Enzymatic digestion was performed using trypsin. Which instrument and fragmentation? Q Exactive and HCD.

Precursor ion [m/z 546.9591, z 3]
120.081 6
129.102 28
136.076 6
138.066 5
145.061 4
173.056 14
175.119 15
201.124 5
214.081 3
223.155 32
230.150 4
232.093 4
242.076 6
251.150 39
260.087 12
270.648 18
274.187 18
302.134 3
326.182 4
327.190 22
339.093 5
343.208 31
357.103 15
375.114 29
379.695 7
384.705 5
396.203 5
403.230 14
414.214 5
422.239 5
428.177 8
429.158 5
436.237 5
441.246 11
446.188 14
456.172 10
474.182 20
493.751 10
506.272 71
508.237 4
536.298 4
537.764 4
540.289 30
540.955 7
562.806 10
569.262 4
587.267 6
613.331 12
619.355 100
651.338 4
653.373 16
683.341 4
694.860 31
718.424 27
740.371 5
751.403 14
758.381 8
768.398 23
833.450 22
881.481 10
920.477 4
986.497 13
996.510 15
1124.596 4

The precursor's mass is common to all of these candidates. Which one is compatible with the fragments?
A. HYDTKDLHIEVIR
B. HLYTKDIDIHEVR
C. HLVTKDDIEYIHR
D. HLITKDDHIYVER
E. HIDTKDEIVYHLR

Result: B, HLYTKDIDIHEVR. b and y ions matched: 2 for A, 25 for B, 4 for C, 5 for D and 4 for E.

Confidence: 99%
Fragment assignments: {"y1+": 175.12, "y2+": 274.19, "y3+": 403.23, "y4+": 540.29, "y4++": 270.65, "y5+": 653.37, "y5++": 327.19, "y6+": 768.40, "y6++": 384.71, "y7+": 881.48, "y7++": 441.25, "y8+": 996.51, "y9+": 1124.60, "y9++": 562.81, "y10++": 613.33, "y11++": 694.86, "y12++": 751.40, "b2+": 251.15, "b3+": 414.21, "b6+": 758.38, "b6++": 379.70, "b7++": 436.24, "b8+": 986.50, "b8++": 493.75, "b11++": 683.34, "b3-H2O+": 396.20, "b6-H2O+": 740.37, "a2+": 223.16, "precursor-H2O+++": 540.96, "int TK": 230.15, "int YTKD": 508.24, "Y immonium": 136.08}
Probably co-isolated: DGSDVIYPAR, 2+, precursor 546.77. Ions: b2+ 173.06, b3+ 260.09, y3+ 343.21, b4+ 375.11, b5+ 474.18, y4+ 506.27, b6+ 587.27, y5+ 619.36, y6+ 718.42, y7+ 833.45